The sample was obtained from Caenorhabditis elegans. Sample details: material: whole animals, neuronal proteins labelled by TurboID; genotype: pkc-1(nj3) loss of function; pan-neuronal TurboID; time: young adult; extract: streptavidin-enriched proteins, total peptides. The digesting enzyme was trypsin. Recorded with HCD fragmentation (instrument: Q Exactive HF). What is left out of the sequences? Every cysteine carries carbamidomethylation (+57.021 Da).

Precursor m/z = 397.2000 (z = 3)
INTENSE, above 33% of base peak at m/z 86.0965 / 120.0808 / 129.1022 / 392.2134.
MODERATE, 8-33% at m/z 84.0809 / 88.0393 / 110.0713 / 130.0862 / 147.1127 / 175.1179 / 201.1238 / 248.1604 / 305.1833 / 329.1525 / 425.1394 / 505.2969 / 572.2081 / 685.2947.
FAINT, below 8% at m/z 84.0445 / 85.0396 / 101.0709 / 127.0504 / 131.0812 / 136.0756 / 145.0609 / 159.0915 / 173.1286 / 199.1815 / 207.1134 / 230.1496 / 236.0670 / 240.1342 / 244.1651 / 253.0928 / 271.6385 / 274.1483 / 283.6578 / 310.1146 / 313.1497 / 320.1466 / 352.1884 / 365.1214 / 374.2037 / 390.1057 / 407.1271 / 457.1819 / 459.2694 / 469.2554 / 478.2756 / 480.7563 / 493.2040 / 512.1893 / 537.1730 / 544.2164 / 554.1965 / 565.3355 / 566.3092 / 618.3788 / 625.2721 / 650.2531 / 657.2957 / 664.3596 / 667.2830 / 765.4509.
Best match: DGDHFLISGTK (near certain)
Modifications: none
Elemental formula: C52H80N14O18
Precursor mass error: +0.6 ppm
Explained intensity: 79%
Cleavages seen: 7 of 10
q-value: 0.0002
Protein: Short/branched chain specific acyl-CoA dehydrogenase, mitochondrial (acdh-1, H2KZG6)
Stretches of unproven order: D1-H4
Interpreted peaks: immonium K-NH3 at 84.0809 | immonium L/I at 86.0965 | a1 at 88.0393 | immonium H at 110.0713 | immonium F at 120.0808 | y1-H2O at 129.1022 | y1-NH3 at 130.0862 | a2 at 145.0609 | y1 at 147.1127 | internal IS-CO at 173.1286 | internal IS at 201.1238 | y2-H2O at 230.1496 | y2 at 248.1604 | internal DH at 253.0928 | y3 at 305.1833 | internal GDH at 310.1146 | y4-H2O at 374.2037 | y4 at 392.2134 | b4-H2O at 407.1271 | b4 at 425.1394 | internal GDHF at 457.1819 | y5 at 505.2969 | a5 at 544.2164 | b5-H2O at 554.1965 | b5 at 572.2081 | y6 at 618.3788 | a6 at 657.2957 | b6-H2O at 667.2830 | b6 at 685.2947 | y7 at 765.4509